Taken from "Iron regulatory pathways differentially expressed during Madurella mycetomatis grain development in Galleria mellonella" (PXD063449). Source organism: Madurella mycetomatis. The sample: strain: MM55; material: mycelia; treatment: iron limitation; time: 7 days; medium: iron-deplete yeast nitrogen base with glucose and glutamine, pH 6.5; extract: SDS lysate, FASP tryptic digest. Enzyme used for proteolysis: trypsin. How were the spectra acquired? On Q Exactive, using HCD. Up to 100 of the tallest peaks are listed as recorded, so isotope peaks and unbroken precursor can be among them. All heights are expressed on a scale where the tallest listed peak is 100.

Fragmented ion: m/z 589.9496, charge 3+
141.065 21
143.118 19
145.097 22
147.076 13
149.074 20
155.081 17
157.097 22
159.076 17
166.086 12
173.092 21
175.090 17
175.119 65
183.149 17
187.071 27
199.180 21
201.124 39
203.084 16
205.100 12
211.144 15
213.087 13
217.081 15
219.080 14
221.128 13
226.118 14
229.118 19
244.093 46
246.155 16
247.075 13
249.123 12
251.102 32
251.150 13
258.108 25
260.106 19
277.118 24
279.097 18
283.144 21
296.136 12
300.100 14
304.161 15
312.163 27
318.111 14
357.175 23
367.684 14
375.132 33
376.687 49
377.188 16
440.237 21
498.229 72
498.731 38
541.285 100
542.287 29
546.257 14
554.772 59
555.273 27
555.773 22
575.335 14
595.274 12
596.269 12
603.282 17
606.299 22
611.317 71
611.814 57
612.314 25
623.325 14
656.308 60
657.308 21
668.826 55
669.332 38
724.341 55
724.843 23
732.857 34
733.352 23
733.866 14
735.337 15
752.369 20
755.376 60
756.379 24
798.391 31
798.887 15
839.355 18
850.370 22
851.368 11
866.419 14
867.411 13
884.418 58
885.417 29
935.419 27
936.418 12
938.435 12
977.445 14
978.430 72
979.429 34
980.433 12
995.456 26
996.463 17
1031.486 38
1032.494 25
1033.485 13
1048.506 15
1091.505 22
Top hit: ATMQDLIGADEYRER
How sure: confident
Next best: -
Modified residues: none
Monoisotopic mass: 1766.8257 Da
Error: +0.7 ppm
Intensity explained: 59%
Cleavages seen: 10 of 14
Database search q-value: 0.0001
Protein's organism: Madurella mycetomatis
Observed mass: 1766.827 Da
Stretches of unproven order: A1-T2, M3-Q4, A9-D10, Y12-R13
Fragment assignments: 175.119 = y1 +R | 304.161 = y2 +E | 623.325 = y4 +YR | 312.163 = y4^2 | 752.369 = y5 +E | 376.687 = y5^2 | 938.435 = y7 +AD | 995.456 = y8 +G | 498.229 = y8^2 | 554.772 = y9^2 +I | 611.317 = y10^2 +L | 668.826 = y11^2 +D | 173.092 = b2 +AT | 606.299 = y4-NH3 | 735.337 = y5-NH3 | 367.684 = y5-H2O^2 | 850.370 = y6-NH3 | 977.445 = y8-H2O | 978.430 = y8-NH3 | 1091.505 = y9-NH3 | 546.257 = y9-NH3^2 | 155.081 = b2-H2O | 755.376 = b7-H2O | 884.418 = b9-NH3 | 724.341 = b13-NH3^2 | 145.097 = a2 | 159.076 = internal AD-CO | 187.071 = internal AD | 201.124 = internal DL-CO | 229.118 = internal DL | 244.093 = internal QD | 260.106 = internal MQ | 357.175 = internal QDL | 375.132 = internal MQD | 377.188 = y5^2 iso1 | 498.731 = y8^2 iso1 | 555.273 = y9^2 iso1 | 555.773 = y9^2 iso2 | 611.814 = y10^2 iso1 | 612.314 = y10^2 iso2 | 669.332 = y11^2 iso1 | 724.843 = b13-NH3^2 iso1 | 756.379 = b7-H2O iso1 | 851.368 = y6-NH3 iso1 | 885.417 = b9-NH3 iso1 | 979.429 = y8-NH3 iso1 | 980.433 = y8-NH3 iso2 | 996.463 = y8 iso1